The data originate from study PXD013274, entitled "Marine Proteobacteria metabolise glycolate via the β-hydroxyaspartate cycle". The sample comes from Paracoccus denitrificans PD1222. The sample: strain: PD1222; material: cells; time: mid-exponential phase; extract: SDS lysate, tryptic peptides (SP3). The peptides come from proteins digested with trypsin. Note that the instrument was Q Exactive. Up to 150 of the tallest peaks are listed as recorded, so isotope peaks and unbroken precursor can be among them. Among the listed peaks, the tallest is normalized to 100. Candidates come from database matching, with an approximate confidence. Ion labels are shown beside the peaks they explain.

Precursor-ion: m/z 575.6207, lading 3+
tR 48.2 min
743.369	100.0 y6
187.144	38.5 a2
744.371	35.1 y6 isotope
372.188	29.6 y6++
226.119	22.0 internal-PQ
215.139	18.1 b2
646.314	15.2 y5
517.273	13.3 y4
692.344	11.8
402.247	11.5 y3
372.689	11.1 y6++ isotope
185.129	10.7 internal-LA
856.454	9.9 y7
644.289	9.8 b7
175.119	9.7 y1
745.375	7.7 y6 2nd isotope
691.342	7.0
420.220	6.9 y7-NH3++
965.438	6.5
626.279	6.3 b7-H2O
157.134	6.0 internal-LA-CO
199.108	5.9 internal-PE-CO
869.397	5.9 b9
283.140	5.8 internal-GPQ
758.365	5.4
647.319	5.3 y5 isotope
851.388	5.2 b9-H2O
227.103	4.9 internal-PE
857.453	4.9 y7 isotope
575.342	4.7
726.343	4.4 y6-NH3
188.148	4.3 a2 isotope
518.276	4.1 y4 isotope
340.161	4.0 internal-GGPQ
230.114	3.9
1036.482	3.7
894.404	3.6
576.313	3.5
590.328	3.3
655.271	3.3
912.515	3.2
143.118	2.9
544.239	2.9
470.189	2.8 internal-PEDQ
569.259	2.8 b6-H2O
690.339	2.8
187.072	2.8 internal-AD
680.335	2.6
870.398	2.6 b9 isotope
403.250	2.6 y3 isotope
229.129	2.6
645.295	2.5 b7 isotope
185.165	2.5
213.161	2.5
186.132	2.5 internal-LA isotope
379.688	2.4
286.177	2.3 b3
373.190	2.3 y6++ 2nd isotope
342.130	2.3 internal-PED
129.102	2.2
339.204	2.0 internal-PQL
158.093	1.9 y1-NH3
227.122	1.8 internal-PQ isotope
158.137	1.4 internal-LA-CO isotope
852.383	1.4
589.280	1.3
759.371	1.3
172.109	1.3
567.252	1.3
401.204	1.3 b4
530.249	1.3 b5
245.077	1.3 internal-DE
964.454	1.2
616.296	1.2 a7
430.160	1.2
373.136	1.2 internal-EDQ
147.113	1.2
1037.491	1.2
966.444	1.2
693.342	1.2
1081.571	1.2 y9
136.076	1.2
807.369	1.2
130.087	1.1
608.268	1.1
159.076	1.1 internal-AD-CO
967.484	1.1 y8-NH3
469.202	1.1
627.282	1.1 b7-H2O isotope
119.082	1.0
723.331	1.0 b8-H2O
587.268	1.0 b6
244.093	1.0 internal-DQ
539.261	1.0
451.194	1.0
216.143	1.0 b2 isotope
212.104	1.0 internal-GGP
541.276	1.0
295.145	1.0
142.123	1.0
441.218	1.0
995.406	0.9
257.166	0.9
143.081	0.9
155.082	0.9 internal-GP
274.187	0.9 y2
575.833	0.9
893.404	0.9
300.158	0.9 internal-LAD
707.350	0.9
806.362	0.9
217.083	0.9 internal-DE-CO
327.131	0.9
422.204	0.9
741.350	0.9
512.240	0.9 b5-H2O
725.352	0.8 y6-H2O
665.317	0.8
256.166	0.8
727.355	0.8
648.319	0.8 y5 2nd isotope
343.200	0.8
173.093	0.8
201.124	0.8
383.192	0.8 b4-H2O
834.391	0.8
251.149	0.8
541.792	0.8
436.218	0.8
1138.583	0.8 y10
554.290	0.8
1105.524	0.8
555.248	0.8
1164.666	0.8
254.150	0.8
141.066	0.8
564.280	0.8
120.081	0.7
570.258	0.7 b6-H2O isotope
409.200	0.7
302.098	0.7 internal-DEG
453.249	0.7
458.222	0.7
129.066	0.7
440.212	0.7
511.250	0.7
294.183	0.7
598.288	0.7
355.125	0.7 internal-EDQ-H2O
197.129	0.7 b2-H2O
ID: TLADEGGPQLPEDQVR (99%)
PTMs: none; Formula: C72H117N21O28; Explained intensity: 77%; Precursor neutral mass: 1723.840 Da